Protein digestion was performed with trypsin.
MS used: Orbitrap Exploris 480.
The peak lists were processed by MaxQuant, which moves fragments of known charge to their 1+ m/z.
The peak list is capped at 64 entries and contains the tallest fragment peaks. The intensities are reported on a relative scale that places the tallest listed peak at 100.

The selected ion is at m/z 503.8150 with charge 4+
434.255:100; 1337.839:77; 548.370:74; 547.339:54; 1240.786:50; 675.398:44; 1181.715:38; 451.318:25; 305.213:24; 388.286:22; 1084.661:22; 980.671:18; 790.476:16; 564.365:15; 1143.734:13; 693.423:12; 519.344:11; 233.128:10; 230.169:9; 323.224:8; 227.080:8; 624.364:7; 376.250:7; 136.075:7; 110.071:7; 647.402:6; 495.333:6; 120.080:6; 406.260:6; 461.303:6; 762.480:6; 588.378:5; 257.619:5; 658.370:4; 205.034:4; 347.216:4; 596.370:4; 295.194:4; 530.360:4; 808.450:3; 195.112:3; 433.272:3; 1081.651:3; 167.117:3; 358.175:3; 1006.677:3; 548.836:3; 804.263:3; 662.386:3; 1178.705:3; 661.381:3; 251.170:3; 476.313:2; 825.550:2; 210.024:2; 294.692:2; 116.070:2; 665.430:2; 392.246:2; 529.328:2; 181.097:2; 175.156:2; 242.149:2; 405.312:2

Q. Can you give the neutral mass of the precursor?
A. 2011.231 Da, obtained as 4 × (m/z − 1.00728).

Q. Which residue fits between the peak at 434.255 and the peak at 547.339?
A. Delta = 113.084; match: leucine or isoleucine (L/I) (residue mass 113.084).

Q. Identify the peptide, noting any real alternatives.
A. {"[TMTpro]-EIQPPYK[TMTpro]PK[TMTpro]": 0.99}

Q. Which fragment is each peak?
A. b1 at 434.255, y6 at 1337.839, y2 at 548.370, b2 at 547.339, y5 at 1240.786, b3 at 675.398, y1 at 451.318, cleaved tag at 305.213, y3 at 980.671, int. PPYK[TMTpro] at 790.476, y4 at 1143.734, int. PYK[TMTpro] at 693.423, a2 at 519.344, Y immonium at 136.075, a3 at 647.402, a1 at 406.260, b3-NH3 at 658.370, int. YK[TMTpro] at 596.370, y2-H2O at 530.360, int. PP at 195.112, int. PP-CO at 167.117, int. PPY at 358.175, b2-H2O at 529.328, int. IQ at 242.149

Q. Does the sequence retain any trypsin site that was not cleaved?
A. The peptide contains none.

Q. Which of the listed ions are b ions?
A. b1, b2 and b3.

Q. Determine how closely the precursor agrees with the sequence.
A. The calculated m/z equals 503.8145; accordingly, the error equals +1.0 ppm.